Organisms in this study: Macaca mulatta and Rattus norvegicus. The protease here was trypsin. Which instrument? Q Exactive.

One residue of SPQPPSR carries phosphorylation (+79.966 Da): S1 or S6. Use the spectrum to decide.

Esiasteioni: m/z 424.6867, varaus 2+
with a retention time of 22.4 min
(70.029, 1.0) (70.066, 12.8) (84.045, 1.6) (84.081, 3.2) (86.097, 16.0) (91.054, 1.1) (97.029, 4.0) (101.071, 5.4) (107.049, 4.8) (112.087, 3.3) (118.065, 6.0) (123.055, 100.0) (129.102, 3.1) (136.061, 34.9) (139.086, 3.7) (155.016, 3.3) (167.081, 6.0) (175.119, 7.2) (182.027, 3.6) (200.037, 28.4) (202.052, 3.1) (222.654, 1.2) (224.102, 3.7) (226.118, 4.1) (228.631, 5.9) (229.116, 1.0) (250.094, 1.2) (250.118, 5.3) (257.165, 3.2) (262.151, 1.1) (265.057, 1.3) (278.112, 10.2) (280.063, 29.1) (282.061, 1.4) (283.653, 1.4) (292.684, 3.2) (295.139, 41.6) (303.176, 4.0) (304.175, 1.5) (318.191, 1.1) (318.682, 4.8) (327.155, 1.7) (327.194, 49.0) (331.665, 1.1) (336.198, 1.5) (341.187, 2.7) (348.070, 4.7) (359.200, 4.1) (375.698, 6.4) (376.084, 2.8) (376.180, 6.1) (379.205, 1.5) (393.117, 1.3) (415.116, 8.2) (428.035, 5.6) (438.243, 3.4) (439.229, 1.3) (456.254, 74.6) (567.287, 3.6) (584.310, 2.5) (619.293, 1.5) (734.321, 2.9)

S1, not S6, is consistent with y(4)(2+) at 228.631, y(3) at 359.200 and y(4) at 456.254. The position is S1, as in S[Phospho]PQPPSR.

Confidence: very high
Peak annotations: 70.066 imm P; 84.045 imm Q-NH3; 101.071 imm Q; 112.087 imm R-NH3; 167.081 b(2)-H3PO4; 175.119 y(1); 228.631 y(4)(2+); 262.151 y(2); 265.057 b(2); 283.653 y(5)-H2O(2+); 295.139 b(3)-H3PO4; 341.187 y(6)(2+); 359.200 y(3); 375.698 precursor-H3PO4(2+); 376.084 b(3)-NH3; 393.117 b(3); 438.243 y(4)-H2O; 439.229 y(4)-NH3; 456.254 y(4); 567.287 y(5)-NH3; 584.310 y(5)